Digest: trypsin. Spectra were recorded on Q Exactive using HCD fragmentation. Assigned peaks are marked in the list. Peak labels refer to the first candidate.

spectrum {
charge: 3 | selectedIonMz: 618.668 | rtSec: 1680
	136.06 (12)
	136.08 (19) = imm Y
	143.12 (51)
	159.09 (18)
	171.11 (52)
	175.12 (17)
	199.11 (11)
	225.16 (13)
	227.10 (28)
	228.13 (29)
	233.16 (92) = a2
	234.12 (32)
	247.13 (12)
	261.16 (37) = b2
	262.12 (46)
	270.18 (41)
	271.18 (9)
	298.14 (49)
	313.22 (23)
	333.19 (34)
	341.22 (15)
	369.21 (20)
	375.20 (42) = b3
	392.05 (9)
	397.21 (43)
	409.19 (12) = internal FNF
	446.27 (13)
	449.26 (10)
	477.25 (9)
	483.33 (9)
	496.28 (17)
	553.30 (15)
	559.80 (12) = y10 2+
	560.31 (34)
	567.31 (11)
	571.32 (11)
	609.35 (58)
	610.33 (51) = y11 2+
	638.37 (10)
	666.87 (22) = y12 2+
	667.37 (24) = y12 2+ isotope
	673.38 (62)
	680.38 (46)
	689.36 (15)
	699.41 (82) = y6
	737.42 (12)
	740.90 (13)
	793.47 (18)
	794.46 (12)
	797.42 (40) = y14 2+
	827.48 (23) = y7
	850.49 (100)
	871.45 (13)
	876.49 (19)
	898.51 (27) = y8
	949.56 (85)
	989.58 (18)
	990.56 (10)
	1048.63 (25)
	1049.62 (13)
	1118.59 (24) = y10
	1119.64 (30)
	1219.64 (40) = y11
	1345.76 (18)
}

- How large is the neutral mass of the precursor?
  1852.982 Da, calculated as (m/z − 1.00728) × 3.

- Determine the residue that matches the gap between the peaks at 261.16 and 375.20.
  The gap amounts to 114.04; the matching residue is asparagine (N) at residue mass 114.04.

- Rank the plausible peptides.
  LFNFITGYAQPGRLEK, near certain, 99%
Looks chimeric with: GIVAGLPEAVVGIAPHSLR/3 at m/z 619.36, with b2 171.11, y1 175.12, b3 270.18, b4 341.22, y5 609.35, y6 680.38, b8 737.42, y7 793.47, y8 850.49, y9 949.56, y13 1345.76